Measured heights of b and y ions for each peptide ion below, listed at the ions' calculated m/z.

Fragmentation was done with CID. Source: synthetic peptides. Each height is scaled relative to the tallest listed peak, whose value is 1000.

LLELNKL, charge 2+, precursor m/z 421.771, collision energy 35
132.102 [30] <y1>
227.175 [380] <b2>
260.197 [20] <y2>
356.218 [170] <b3>
365.229 [20] <y6^2>
374.240 [70] <y3>
469.302 [40] <b4>
487.324 [180] <y4>
583.345 [40] <b5>
616.366 [1000] <y5>
711.440 [110] <b6>
729.451 [90] <y6>

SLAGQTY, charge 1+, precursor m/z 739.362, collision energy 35
272.160 [60] <b3>
283.129 [70] <y2>
329.182 [40] <b4>
411.187 [110] <y3>
457.241 [670] <b5>
468.209 [130] <y4>
539.246 [530] <y5>
558.288 [1000] <b6>

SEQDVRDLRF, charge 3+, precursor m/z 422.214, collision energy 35
166.086 [10] <y1>
217.082 [110] <b2>
218.139 [10] <y3^2>
353.703 [20] <y5^2>
403.238 [830] <y6^2>
435.271 [50] <y3>
460.167 [200] <b4>
524.780 [1000] <y8^2>
550.298 [20] <y4>
589.302 [50] <y9^2>

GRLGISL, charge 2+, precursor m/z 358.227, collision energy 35
132.102 [290] <y1>
214.130 [100] <b2>
219.134 [770] <y2>
292.679 [100] <b6^2>
327.214 [80] <b3>
332.218 [30] <y3>
384.235 [40] <b4>
389.239 [10] <y4>
497.319 [1000] <b5>
502.324 [120] <y5>
584.352 [770] <b6>